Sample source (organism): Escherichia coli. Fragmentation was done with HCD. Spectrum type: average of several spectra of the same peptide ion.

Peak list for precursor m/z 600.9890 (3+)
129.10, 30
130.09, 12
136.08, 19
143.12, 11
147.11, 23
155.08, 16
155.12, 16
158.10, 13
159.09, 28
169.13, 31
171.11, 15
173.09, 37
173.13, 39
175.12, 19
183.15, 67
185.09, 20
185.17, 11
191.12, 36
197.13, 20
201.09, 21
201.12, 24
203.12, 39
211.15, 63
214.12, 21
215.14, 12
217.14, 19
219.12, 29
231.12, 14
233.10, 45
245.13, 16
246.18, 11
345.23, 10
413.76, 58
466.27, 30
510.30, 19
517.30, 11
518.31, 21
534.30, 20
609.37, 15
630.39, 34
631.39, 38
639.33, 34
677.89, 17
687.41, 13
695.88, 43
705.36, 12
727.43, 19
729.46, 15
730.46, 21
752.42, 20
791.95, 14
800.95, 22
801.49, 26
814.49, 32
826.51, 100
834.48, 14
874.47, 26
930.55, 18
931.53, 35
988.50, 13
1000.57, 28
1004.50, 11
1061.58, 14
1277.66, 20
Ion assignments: 175.12: y1 +R, 518.31: y4 +NKT, 631.39: y5 +I, 730.46: y6 +V, 930.55: y8 +EA, 1061.58: y9 +M, 1277.66: y11 +SE, 639.33: y11++, 695.88: y12++ +I, 752.42: y13++ +L, 800.95: y14++ +P, 534.30: y14+++, 201.09: b2 +AE, 791.95: y14-H2O++, 173.09: a2
Possible peptides: {"AEPLISEMEAVINKTR": 0.99}
Chemical formula: C77H133N21O26S | Monoisotopic mass: 1799.9451 Da | Bonds covered: 10 of 15 | From protein: Transcriptional regulator SlyA (slyA, P0A8W2) | Protein's organism: Escherichia coli